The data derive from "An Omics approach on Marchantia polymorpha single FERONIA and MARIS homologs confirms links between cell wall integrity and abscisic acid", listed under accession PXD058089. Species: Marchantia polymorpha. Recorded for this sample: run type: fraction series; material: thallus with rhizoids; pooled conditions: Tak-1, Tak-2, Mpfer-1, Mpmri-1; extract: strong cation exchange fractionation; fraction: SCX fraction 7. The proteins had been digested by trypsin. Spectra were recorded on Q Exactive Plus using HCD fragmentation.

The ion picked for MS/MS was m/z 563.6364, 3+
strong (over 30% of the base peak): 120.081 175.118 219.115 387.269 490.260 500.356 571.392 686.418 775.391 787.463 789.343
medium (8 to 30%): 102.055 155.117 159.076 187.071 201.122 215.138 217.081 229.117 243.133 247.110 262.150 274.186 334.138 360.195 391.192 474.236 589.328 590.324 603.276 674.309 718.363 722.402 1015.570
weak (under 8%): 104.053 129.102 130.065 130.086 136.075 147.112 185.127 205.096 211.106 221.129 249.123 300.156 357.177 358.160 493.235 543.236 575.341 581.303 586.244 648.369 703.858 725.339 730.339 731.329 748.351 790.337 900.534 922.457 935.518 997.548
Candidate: M[Oxidation]VLNEADLTDALLVR (firm, 99%)
Calculated mass: 1687.8815 Da | Explained intensity: 58% | Backbone bonds with an ion: 13 of 14 | Species: Marchantia polymorpha | Precursor neutral mass: 1687.887 Da | Residues whose order the peaks leave open: M1-V2
Labelled peaks: 102.055 imm. E, 104.053 imm. M, 159.076 internal-AD-28, 175.118 y1, 185.127 internal-AL, 187.071 internal-AD, 201.122 internal-DL-28, 215.138 internal-LT, 217.081 internal-TD, 219.115 a2, 229.117 internal-DL, 247.110 b2, 274.186 y2, 300.156 internal-ADL, 357.177 internal-LNE, 360.195 b3, 387.269 y3, 474.236 b4, 500.356 y4, 571.392 y5, 586.244 b5-17, 603.276 b5, 674.309 b6, 686.418 y6, 725.339 b7-64, 787.463 y7, 789.343 b7, 900.534 y8, 997.548 y9-18, 1015.570 y9